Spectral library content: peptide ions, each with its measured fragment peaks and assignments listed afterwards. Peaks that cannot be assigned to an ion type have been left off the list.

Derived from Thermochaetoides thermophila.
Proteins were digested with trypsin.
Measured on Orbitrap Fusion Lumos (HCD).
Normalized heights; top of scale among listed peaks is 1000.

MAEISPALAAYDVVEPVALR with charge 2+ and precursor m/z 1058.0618
197.128   43 PV internal, 201.087   117 AE internal
201.123   64 IS internal, 203.084   224 b2
215.138   39 EI-CO internal, 243.134   29 EI internal
256.129   54 SPA internal, 282.181   153 PAL internal
304.131   30 a3, 312.155   100 EIS-H2O internal
314.170   34 AEI internal, 330.165   38 EIS internal
332.127   611 b3, 353.218   94 PALA internal
359.241   34 y3, 369.212   43 ISPA internal
401.202   45 AEIS internal, 417.216   84 a4
424.256   74 PALAA internal, 445.209   57 b4
514.232   37 b5-H2O, 532.243   94 b5
538.335   48 y5-NH3, 555.361   536 y5
684.403   184 y6, 700.334   92 b7
783.472   146 y7, 792.442   46 y15++
795.406   31 b8-H2O, 882.540   288 y8
997.568   332 y9, 1160.630   469 y10
1231.667   549 y11, 1302.704   663 y12
1415.788   157 y13, 1486.827   112 y14
1583.878   907 y15, 1584.881   1000 y15 M+1
1670.912   417 y16, 1783.987   50 y17
Conf.: 99%